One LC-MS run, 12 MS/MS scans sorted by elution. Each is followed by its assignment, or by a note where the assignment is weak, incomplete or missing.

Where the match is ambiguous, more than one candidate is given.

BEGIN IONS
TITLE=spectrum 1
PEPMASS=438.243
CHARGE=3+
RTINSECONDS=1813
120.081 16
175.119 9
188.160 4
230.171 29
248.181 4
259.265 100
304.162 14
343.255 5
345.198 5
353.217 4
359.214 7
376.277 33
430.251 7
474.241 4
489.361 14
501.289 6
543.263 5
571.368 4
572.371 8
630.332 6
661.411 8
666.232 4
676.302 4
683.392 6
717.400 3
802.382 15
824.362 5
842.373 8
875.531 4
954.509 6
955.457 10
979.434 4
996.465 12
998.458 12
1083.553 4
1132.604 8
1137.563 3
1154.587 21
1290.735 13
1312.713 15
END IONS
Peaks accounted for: y1 +K[+229.1629] 376.277 | y2 +L 489.361 | y4 +GD[+21.9819] 683.392 | y7 +AAE 954.509 | b1 +[+229.1629]-E 359.214 | b2 +A 430.251 | b3 +A 501.289 | b4 +E 630.332 | b6 +GD[+21.9819] 824.362 | precursor 1312.713 | tag ion 230.171
Possible identities: {"[+229.1629]-EAAEGDLK[+229.1629] + a sodium ion in place of a proton (+21.982 Da) (site open)": 0.90}

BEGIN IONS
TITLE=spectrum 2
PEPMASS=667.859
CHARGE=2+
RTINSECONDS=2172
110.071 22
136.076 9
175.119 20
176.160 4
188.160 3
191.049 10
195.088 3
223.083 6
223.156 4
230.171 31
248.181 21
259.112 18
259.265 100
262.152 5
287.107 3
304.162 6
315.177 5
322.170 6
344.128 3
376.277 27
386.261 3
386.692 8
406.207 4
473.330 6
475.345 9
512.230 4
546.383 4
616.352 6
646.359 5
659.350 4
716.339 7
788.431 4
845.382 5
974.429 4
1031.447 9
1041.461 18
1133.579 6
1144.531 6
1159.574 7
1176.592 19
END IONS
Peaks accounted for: y1 +R 175.119 | y2 +E 304.162 | b2 +[+229.1629]-GV 386.261 | b4 +TE 616.352 | tag ion 230.171
Possible identities: {"[+229.1629]-GVTELTAEER isolated at M+1": 0.65, "another sequence or form": 0.35}

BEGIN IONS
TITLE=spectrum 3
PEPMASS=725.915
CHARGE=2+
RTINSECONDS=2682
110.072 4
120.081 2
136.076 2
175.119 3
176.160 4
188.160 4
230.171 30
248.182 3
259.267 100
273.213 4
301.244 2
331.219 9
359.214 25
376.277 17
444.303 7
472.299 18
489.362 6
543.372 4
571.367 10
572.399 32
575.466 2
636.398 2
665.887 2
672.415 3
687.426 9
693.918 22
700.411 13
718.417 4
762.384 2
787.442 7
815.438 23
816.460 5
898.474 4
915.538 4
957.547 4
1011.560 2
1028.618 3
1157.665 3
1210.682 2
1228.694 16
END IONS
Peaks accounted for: y1 +K[+229.1629] 376.277 | y2 +I 489.362 | y3 +M[+15.9949] 636.398 | b1 +[+229.1629]-E 359.214 | b2 +I 472.299 | b3 +V 571.367 | b4 +E 700.411 | b5 +N[+0.9840] 815.438 | y3-64 572.399 | y4-64 687.426 | y6-64 915.538 | y7-64 1028.618 | b6-64 898.474 | b7-64 1011.560 | a1 331.219 | a2 444.303 | a3 543.372 | a4 672.415 | a5 787.442 | precursor-64^2 693.918 | tag ion 230.171
Possible identities: {"[+229.1629]-EIVEN[+0.9840]M[+15.9949]IK[+229.1629]": 0.99}
Modified residues: a TMT 6/10/11-plex tag on the N-terminus, deamidation on N5, oxidation on M6 and a TMT 6/10/11-plex tag on K8 | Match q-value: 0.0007

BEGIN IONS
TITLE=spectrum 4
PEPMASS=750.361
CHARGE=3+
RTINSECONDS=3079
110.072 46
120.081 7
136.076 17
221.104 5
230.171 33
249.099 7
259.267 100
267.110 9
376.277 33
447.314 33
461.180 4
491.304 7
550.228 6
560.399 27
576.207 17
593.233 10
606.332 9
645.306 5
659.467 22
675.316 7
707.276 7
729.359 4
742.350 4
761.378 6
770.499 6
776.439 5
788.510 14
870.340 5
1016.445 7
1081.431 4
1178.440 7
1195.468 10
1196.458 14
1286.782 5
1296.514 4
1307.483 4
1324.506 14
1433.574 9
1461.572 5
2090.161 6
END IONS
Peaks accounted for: y1 +K[+229.1629] 376.277 | y2 +D 491.304 | y3 +N[+0.9840] 606.332 | y5 +GL 776.439 | b4 675.316 | b8-18 1016.445 | imm F 120.081 | imm Y 136.076 | tag ion 230.171
Possible identities: {"[+229.1629]-SDQDTGNSFYQGLN[+0.9840]DK[+229.1629] isolated at M+1": 0.60, "[+229.1629]-SDQDTGNSFYQ[+0.9840]GLN[+0.9840]DK[+229.1629]": 0.10, "[+229.1629]-SDQDTGN[+0.9840]SFYQGLN[+0.9840]DK[+229.1629]": 0.10, "another sequence or form": 0.20}

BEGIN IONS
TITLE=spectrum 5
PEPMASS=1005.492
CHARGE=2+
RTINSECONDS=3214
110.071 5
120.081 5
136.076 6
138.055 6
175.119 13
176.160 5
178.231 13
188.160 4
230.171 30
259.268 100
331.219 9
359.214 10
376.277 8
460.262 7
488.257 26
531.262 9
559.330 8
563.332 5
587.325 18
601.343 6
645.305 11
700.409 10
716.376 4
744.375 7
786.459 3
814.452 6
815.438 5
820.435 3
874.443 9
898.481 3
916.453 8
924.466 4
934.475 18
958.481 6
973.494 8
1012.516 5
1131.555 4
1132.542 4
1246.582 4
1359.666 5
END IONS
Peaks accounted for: y1 +R 175.119 | y4 +FLQ 563.332 | y6 +QE 820.435 | y7 +N 934.475 | b1 +[+229.1629]-E 359.214 | b2 +E 488.257 | b3 +V 587.325 | b4 +L 700.409 | b5 +N 814.452 | y9-64 1132.542 | y10-64 1246.582 | y11-64 1359.666 | b7-64 1012.516 | a1 331.219 | a2 460.262 | a3 559.330 | a5 786.459 | precursor-64^2 973.494 | imm F 120.081 | tag ion 230.171
Possible identities: {"[+229.1629]-EEVLNM[+15.9949]N[+0.9840]NQEFLQR": 0.75, "[+229.1629]-EEVLN[+0.9840]M[+15.9949]NNQEFLQR": 0.10, "another sequence or form": 0.15}

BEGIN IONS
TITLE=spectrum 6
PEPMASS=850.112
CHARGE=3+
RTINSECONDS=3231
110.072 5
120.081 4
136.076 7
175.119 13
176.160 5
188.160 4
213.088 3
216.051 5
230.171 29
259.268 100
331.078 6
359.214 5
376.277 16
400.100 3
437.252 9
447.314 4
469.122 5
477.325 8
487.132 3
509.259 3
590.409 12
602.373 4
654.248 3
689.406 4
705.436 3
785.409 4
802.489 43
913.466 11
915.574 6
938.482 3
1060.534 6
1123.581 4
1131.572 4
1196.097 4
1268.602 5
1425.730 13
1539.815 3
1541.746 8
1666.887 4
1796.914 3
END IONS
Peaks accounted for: y1 +R 175.119 | y3 +VY 437.252 | b1 +[+229.1629]-E 359.214 | b8 1425.730 | b10 +IQ 1666.887 | imm Y 136.076 | tag ion 230.171
Possible identities: {"[+229.1629]-EYSK[+229.1629]EQSDIQETVDVYR isolated at M+1": 0.60, "another sequence or form": 0.40}

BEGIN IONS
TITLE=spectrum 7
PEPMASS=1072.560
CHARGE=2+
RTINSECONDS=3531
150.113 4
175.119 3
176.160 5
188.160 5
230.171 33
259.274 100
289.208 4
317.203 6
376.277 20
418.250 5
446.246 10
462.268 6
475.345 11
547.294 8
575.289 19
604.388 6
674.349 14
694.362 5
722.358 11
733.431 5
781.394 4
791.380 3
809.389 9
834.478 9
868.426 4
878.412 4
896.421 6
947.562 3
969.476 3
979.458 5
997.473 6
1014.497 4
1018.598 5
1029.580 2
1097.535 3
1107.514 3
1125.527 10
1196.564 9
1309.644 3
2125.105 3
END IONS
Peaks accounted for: y1 +K[+229.1629] 376.277 | y2 +V 475.345 | y3 +E 604.388 | y4 +E 733.431 | y5 +T 834.478 | y6 +I 947.562 | y7 +A 1018.598 | b1 +[+229.1629]-S 317.203 | b2 +E 446.246 | b3 +E 575.289 | b4 +F 722.358 | b5 +S 809.389 | b6 +S 896.421 | b7 +T 997.473 | b8 +Q 1125.527 | b9 +A 1196.564 | b10 +I 1309.644 | b5-18 791.380 | b6-18 878.412 | b7-18 979.458 | b8-18 1107.514 | a1 289.208 | a2 418.250 | a3 547.294 | a4 694.362 | a5 781.394 | a6 868.426 | a7 969.476 | a8 1097.535 | tag ion 230.171
Possible identities: {"[+229.1629]-SEEFSSTQAITEEVK[+229.1629] isolated at M+1": 0.99}
Modified residues: a TMT 6/10/11-plex tag on the N-terminus and a TMT 6/10/11-plex tag on K15 | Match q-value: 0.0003

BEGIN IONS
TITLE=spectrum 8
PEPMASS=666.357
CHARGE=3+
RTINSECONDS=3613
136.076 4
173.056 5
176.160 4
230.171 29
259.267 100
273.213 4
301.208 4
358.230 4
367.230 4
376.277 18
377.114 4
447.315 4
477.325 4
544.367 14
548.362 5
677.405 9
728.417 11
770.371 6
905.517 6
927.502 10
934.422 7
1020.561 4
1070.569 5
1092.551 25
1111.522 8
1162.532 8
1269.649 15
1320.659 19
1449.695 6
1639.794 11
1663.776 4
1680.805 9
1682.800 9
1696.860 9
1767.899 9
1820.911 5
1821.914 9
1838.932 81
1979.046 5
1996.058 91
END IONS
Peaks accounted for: y1 +K[+229.1629] 376.277 | y2 +T 477.325 | y3 +A 548.362 | y4 +E 677.405 | y6 +ID 905.517 | y9 +NID[+21.9819] 1269.649 | y14 1696.860 | b1 +[+229.1629]-A 301.208 | b2 +G 358.230 | b6 728.417 | b9 +NID[+21.9819] 1092.551 | b11 +ID 1320.659 | b12 +E 1449.695 | a1 273.213 | tag ion 230.171
Possible identities: {"[+229.1629]-AGVGVDNIDIDEATK[+229.1629] with a sodium ion in place of a proton (+21.982 Da); the site is not settled": 0.90}

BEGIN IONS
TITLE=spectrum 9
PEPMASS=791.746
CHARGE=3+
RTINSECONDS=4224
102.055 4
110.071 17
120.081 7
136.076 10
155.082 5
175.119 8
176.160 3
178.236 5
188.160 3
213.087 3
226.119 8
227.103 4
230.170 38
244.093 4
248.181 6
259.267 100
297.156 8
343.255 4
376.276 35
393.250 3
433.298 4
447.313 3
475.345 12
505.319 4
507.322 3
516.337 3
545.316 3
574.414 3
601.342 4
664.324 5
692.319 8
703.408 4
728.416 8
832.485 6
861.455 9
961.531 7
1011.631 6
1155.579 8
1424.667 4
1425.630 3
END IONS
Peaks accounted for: y1 +K[+229.1629] 376.276 | y2 +V 475.345 | y3 +V 574.414 | b3 +[+229.1629]-TVD 545.316 | b6 +TTN 861.455 | imm E 102.055 | imm F 120.081 | tag ion 230.170
Possible identities: {"[+229.1629]-TVDTTNISETDFDEVVK[+229.1629] isolated at M+2": 0.75, "another sequence or form": 0.25}

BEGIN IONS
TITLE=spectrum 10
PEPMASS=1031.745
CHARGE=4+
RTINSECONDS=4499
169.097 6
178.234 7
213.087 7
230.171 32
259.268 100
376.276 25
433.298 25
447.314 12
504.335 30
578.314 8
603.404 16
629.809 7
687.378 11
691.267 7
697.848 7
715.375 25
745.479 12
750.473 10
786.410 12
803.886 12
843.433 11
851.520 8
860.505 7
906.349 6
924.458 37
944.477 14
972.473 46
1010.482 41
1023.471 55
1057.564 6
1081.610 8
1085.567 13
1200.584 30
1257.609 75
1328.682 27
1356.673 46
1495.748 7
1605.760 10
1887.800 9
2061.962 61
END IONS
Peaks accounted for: y1 +K[+229.1629] 376.276 | y2 +G 433.298 | y3 +A 504.335 | y4 +V 603.404 | y5 +F 750.473 | y6 +T 851.520 | y8 +TE 1081.610 | y12 1495.748 | b3 +[+229.1629]-GQY 578.314 | b4 +H 715.375 | b5 +A 786.410 | b6 +G 843.433 | b7 +E 972.473 | b8 +I 1085.567 | b9 +D 1200.584 | b10 +G 1257.609 | b11 +V 1356.673 | a4 687.378 | a7 944.477 | a8 1057.564 | a11 1328.682 | int(PA) 169.097 | int(PD) 213.087 | tag ion 230.171
Possible identities: {"[+229.1629]-GQYHAGEIDGVPVPAYTDEDN[+0.9840]VAPDSN[+0.9840]TETFVAGK[+229.1629]": 0.65, "[+229.1629]-GQYHAGEIDGVPVPAYTDEDNVAPDSN[+0.9840]TETFVAGK[+229.1629] isolated at M+1": 0.15, "another sequence or form": 0.20}

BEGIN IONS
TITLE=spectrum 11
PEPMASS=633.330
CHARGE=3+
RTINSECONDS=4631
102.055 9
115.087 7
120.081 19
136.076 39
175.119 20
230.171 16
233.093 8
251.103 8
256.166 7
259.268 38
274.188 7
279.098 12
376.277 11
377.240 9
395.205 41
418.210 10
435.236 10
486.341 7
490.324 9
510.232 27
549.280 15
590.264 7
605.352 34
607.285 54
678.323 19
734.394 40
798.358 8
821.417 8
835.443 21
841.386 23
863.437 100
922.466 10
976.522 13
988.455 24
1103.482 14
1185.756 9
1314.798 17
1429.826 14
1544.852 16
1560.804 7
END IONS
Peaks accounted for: y1 +R 175.119 | y3 +GY 395.205 | y4 +N[+0.9840] 510.232 | y5 +P 607.285 | y7 +TL 821.417 | y8 +T 922.466 | b1 +[+229.1629]-F 377.240 | b2 +I 490.324 | b3 +D 605.352 | b4 +E 734.394 | b5 +E 863.437 | b6 +I 976.522 | b12 1560.804 | y5-17 590.264 | a5 835.443 | imm E 102.055 | imm F 120.081 | imm Y 136.076 | tag ion 230.171
Possible identities: {"[+229.1629]-FIDEEITTLPN[+0.9840]GYR": 0.99}
Modified residues: a TMT 6/10/11-plex tag on the N-terminus and deamidation on N11 | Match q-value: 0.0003

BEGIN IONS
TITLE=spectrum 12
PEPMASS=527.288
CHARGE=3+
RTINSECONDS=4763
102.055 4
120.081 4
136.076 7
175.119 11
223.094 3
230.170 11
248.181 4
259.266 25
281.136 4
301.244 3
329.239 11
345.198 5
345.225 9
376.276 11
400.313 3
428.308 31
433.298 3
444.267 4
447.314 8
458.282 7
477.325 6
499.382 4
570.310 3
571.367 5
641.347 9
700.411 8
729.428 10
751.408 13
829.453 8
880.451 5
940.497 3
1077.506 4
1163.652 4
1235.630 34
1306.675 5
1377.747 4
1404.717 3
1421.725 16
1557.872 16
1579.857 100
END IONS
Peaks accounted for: y1 +R 175.119 | y3 +AV 345.225 | y7 729.428 | y8 +E[+21.9819] 880.451 | b1 +[+229.1629]-D 345.198 | b2 +L 458.282 | b3 +I 571.367 | b4 +E 700.411 | b9 1235.630 | b10 +A 1306.675 | precursor 1579.857 | imm E 102.055 | tag ion 230.170
Possible identities: {"[+229.1629]-DLIEEVGLDAVR + a sodium ion in place of a proton (+21.982 Da) (site open)": 0.90}

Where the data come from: Source species: Bacillus subtilis PY79. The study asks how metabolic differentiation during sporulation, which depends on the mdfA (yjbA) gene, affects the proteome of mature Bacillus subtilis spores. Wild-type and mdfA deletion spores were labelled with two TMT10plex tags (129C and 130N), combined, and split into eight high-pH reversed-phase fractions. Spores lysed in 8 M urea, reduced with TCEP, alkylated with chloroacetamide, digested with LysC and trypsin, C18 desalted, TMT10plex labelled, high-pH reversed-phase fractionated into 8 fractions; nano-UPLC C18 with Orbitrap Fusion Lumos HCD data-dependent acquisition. Recorded for this sample: strain: PY79; material: mature spores; extract: high pH reversed-phase peptide fraction; fraction: 1. The protease used was trypsin.